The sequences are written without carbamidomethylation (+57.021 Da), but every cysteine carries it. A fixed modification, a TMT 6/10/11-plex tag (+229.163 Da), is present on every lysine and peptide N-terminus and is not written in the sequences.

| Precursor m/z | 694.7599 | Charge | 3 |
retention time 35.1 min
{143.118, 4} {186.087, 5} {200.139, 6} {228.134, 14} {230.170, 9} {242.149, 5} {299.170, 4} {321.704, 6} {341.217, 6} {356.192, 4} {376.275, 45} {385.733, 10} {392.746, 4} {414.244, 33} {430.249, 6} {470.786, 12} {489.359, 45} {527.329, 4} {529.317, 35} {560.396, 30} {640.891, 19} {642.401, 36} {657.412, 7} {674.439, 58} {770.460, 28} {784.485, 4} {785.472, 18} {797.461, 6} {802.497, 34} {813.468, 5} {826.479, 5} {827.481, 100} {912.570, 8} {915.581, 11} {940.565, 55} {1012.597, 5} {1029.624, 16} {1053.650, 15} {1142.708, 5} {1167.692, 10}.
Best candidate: EAVIQGIINLQNALK
Probability: 99%
Modified residues: only the fixed ones
Theoretical neutral mass: 2081.2614 Da
Intensity explained: 85%
Bonds covered: 13 of 14
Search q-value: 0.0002
Protein match: Cellobiose dehydrogenase-like protein (CTHT_0022390, G0S434)
Position in protein: 676-690
Precursor neutral mass: 2081.258 Da
Residues whose order the peaks leave open: E1-A2
Ions assigned:
376.275,y(1)
489.359,y(2)
560.396,y(3)
674.439,y(4)
802.497,y(5)
915.581,y(6)
1029.624,y(7)
1142.708,y(8)
430.249,b(2)
529.317,b(3)
642.401,b(4)
770.460,b(5)
827.481,b(6)
940.565,b(7)
1053.650,b(8)
1167.692,b(9)
657.412,y(4)-NH3
785.472,y(5)-NH3
1012.597,y(7)-NH3
912.570,a(7)
186.087,internal QG
200.139,internal IN-CO
228.134,internal IN
242.149,internal IQ
299.170,internal IQG
341.217,internal VIQ
356.192,internal NLQ
230.170,intact tag

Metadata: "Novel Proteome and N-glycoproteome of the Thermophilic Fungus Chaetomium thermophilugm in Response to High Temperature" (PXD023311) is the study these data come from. The biological source of the sample is Thermochaetoides thermophila. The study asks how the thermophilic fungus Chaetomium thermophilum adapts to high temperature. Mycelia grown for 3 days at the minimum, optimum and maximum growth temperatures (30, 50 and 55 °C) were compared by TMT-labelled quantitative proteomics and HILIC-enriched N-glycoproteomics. Protease for the digest: trypsin. How were the spectra acquired? On Q Exactive Plus, using HCD.